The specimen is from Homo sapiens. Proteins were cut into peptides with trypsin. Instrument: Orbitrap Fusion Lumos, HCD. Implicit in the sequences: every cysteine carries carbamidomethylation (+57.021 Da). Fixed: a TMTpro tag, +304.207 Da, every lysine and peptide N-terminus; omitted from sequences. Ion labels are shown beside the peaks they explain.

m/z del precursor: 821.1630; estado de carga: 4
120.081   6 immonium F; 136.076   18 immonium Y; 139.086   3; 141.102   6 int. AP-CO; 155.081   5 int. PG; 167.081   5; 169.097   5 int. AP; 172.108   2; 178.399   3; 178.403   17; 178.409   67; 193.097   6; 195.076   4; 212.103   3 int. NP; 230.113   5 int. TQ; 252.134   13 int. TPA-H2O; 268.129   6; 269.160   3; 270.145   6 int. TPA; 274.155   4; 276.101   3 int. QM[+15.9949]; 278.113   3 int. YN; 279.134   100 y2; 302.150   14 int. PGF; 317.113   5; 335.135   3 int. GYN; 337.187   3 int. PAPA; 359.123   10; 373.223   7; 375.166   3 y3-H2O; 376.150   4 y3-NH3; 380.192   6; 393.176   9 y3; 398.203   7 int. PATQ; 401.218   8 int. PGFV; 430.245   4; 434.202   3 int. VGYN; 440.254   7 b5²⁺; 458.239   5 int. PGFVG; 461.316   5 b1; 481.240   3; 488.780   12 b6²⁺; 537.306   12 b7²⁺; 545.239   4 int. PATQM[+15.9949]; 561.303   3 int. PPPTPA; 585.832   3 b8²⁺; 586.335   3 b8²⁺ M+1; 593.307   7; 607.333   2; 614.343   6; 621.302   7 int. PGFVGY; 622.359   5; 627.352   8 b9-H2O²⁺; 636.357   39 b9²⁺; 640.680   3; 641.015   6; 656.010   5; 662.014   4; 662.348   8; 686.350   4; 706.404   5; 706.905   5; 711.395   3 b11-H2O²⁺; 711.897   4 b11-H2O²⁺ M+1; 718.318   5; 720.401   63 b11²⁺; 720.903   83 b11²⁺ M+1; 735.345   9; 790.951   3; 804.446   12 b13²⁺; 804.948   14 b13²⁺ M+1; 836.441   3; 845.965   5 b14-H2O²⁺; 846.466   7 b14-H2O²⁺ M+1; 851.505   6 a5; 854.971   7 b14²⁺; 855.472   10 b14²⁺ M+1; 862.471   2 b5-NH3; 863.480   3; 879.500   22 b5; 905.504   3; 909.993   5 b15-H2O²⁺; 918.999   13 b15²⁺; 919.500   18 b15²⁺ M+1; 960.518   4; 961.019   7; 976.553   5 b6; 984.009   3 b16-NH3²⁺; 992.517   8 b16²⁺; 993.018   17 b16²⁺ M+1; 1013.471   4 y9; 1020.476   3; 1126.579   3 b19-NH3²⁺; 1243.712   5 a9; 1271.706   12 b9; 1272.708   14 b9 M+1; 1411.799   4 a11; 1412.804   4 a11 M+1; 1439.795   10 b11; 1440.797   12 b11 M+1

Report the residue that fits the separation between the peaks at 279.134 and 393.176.
The gap is 114.042, which matches asparagine (N), residue mass 114.043.

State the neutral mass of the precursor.
The calculation (m/z − 1.00728) × 4 returns 3280.623 Da.

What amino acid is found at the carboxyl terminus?
It is tyrosine (Y).

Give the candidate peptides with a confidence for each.
RPSYAPPPTPAPATQM[+15.9949]PSTPGFVGYNPY, probability 98%

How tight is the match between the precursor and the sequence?
The calculated m/z is 821.1620, so the error is +1.3 ppm.